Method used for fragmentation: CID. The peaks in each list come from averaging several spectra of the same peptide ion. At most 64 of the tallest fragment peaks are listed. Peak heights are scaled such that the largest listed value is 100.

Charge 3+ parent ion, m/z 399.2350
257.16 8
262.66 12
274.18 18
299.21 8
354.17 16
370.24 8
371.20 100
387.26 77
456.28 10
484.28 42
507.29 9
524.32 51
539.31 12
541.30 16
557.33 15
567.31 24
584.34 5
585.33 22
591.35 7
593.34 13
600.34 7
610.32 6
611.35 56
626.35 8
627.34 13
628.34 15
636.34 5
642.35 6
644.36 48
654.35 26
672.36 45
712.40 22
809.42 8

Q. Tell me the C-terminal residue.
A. R, that is, arginine.

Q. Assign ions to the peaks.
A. 274.18: y2+ +VR, 387.26: y3+ +I, 524.32: y4+ +H, 262.66: y4++, 611.35: y5+ +S, 712.40: y6+ +T, 371.20: b3+ +RVD, 484.28: b4+ +L, 585.33: b5+ +T, 672.36: b6+ +S, 809.42: b7+ +H, 257.16: y2-NH3+, 370.24: y3-NH3+, 507.29: y4-NH3+, 593.34: y5-H2O+, 354.17: b3-NH3+, 567.31: b5-H2O+, 654.35: b6-H2O+, 456.28: a4+, 557.33: a5+, 644.36: a6+

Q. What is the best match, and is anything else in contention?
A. RVDLTSHIVR
Confidence: near certain
Could also be: none found

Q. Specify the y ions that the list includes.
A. y2, y3, y4, y5 and y6.

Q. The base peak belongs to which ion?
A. The m/z 371.20 peak is b3+, meaning the first 3 residues (RVD), charge 1+.